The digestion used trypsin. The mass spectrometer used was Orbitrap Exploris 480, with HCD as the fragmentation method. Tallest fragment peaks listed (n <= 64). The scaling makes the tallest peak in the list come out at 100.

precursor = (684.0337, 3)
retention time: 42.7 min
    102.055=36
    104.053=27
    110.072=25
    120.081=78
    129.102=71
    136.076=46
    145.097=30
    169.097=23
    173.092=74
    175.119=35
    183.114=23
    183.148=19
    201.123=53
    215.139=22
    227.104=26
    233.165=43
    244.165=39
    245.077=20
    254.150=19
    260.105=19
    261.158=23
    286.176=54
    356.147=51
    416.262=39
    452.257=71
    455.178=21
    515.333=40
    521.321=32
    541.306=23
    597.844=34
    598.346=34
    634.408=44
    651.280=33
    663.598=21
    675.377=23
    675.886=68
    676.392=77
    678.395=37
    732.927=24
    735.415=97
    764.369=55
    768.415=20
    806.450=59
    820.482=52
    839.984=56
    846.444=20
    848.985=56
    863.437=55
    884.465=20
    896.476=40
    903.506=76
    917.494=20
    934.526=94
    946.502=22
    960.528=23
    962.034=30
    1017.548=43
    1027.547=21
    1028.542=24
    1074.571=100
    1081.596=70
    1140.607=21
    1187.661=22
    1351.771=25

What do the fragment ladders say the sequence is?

The precursor appears at m/z 684.0337 with charge 3+; its neutral mass is 2049.079 Da.

y ladder from the C-terminus, baseline water + proton = 19.018:
y1 175.119: +156.101 = R
y? 416.262: +241.143 = a gap, perhaps L/I + Q
y? 515.333: +99.071 = V
y? 678.395: +163.062 = Y
y? 735.415: +57.020 = G
y? 806.450: +71.035 = A
y? 903.506: +97.056 = P
y? 960.528: +57.022 = G
y? 1017.548: +57.020 = G
y? 1074.571: +57.023 = G
y? 1187.661: +113.090 = L/I
From the last y ion up to MH+: 862.43 = an unresolved gap

From a start of one proton (1.007), the b ions read from the N-terminal end:
b2 260.105: +259.098 = a gap, perhaps C + R, or M + Q
b? 651.280: +391.175 = an unresolved gap
b? 764.369: +113.089 = L/I
b? 863.437: +99.068 = V

Putting the steps together: [259.098][391.175]LVLGGGPAGYV[241.143]R. This is not a full sequence. Any L could be I.

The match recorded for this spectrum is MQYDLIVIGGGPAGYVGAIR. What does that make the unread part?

259.098 Da is MQ, whose residues add up to 259.099.
391.175 Da is YDL, whose residues add up to 391.174.
241.143 Da is GAI, whose residues add up to 241.143.
Its calculated mass is 2049.072 Da, and the precursor gives 2049.079.

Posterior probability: 0.99
Identified fragments: imm M = 104.053, imm Y = 136.076, y1 = 175.119, b2 = 260.105, y4 = 416.262, y9^2 = 452.257, y5 = 515.333, b5 = 651.280, y6 = 678.395, y7 = 735.415, b6 = 764.369, y8 = 806.450, b7 = 863.437, y9 = 903.506, y10 = 960.528, y11 = 1017.548, y12 = 1074.571, y13 = 1187.661